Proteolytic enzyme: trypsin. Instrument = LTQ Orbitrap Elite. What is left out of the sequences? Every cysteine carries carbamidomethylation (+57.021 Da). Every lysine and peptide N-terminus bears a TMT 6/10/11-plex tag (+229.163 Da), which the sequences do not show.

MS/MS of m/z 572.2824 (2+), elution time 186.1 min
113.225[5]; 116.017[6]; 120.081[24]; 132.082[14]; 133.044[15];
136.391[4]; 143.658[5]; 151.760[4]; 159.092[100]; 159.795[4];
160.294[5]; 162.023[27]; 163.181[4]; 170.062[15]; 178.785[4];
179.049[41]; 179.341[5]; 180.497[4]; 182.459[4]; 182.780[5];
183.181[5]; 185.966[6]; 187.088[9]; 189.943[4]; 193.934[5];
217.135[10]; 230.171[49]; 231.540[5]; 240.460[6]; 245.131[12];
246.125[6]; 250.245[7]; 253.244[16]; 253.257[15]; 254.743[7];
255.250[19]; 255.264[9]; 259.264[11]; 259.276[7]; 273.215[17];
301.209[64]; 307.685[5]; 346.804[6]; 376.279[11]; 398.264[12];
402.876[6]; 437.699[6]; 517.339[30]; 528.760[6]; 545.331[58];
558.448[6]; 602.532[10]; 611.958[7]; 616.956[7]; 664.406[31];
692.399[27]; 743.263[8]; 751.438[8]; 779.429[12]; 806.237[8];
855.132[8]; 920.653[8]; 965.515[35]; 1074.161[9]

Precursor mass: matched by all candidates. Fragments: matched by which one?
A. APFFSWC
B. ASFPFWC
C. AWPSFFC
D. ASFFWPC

Answer: A (APFFSWC). Matched ions (b and y): 7 for A, 4 for B, 3 for C and 3 for D.

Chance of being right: 95%
Fragment assignments:
mz,ion
120.081,Imm-F
133.044,Imm-C(cam)
159.092,Imm-W
179.049,y1
217.135,internal-PF-CO
230.171,cleaved tag
245.131,internal-PF
273.215,a1
301.209,b1
398.264,b2
517.339,a3
545.331,b3
664.406,a4
692.399,b4
751.438,a5
779.429,b5
965.515,b6